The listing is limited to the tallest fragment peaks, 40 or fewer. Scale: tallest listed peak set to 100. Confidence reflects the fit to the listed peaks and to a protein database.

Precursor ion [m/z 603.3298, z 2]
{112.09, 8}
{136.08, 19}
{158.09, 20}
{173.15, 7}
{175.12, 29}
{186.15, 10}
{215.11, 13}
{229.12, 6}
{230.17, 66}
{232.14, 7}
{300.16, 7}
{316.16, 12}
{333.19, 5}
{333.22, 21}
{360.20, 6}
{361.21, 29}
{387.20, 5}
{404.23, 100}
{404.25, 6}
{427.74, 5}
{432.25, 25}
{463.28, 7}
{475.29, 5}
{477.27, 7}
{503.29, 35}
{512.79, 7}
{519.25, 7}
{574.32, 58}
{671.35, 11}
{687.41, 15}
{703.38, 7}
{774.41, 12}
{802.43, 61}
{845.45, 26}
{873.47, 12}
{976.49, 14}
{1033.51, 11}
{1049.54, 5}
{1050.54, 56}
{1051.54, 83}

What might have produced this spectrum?
- [+229.1629]-MAAALN[+0.9840]ATGR	0.99

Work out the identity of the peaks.
y(4) = 404.23; intact tag = 230.17; b(6) = 802.43; b(4) = 574.32; b(3) = 503.29; b(1) = 361.21; y(1) = 175.12; y(9) = 845.45; b(2) = 432.25; a(1) = 333.22; y(1)-NH3 = 158.09; b(5) = 687.41; y(2)-NH3 = 215.11; y(8) = 774.41; y(3)-NH3 = 316.16; b(7) = 873.47; Imm-R-NH3 = 112.09; y(2) = 232.14; y(7) = 703.38; internal ALN[+0.9840] = 300.16; y(5) = 519.25; internal LN[+0.9840] = 229.12; a(2) = 404.25; y(3) = 333.19; y(4)-NH3 = 387.20; a(3) = 475.29

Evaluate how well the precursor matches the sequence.
The expected m/z is 603.3291, making the error +1.1 ppm.